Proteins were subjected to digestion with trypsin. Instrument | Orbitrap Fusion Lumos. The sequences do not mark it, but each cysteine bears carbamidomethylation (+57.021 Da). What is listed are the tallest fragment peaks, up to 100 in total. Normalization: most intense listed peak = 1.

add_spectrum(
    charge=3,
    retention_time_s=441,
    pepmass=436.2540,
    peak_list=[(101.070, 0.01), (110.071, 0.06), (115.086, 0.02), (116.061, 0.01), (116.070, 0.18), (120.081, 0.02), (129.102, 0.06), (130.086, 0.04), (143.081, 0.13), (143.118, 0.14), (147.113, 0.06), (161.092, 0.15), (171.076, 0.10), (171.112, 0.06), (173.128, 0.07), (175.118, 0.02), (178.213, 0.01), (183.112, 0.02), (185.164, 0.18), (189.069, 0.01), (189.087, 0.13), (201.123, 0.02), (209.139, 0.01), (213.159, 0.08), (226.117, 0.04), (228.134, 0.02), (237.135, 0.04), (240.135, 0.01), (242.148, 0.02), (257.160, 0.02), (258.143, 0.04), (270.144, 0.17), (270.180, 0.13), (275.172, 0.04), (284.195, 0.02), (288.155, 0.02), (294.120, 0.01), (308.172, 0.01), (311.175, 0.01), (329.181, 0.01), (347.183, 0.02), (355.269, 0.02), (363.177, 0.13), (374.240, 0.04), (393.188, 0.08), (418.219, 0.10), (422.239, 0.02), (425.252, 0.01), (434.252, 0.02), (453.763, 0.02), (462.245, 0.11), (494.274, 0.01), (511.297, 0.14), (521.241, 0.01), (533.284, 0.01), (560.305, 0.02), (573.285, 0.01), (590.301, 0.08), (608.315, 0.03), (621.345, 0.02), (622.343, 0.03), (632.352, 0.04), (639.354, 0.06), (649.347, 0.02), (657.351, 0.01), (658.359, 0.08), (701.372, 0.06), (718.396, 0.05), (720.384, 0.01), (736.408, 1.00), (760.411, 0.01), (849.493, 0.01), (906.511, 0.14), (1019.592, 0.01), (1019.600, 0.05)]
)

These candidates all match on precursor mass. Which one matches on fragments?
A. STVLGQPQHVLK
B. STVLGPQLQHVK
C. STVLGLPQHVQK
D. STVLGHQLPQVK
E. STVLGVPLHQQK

C: STVLGLPQHVQK.

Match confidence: very strong
Assigned peaks: y6+ at 736.408 | int VL-CO at 185.164 | b3-H2O+ at 270.144 | a2+ at 161.092 | int LG-CO at 143.118 | y8+ at 906.511 | y4+ at 511.297 | int VLG at 270.180 | b2+ at 189.087 | int PQH at 363.177 | int PQHV at 462.245 | b2-H2O+ at 171.076 | int PQHVQ at 590.301 | int VL at 213.159 | int TV-CO at 173.128 | y1-H2O+ at 129.102 | immonium H at 110.071 | int LG at 171.112 | y1+ at 147.113 | y5+ at 639.354 | y9+ at 1019.600 | int PQ at 226.117 | y2-NH3+ at 258.143 | y3+ at 374.240 | y1-NH3+ at 130.086 | int HV at 237.135 | y2+ at 275.172 | b3+ at 288.155 | y2-H2O+ at 257.160 | y8++ at 453.763 | int LGL at 284.195 | int TV-H2O at 183.112 | int VQ at 228.134 | int TV at 201.123 | y7++ at 425.252 | int HV-CO at 209.139 | immonium Q at 101.070 | y7+ at 849.493 | y4-NH3+ at 494.274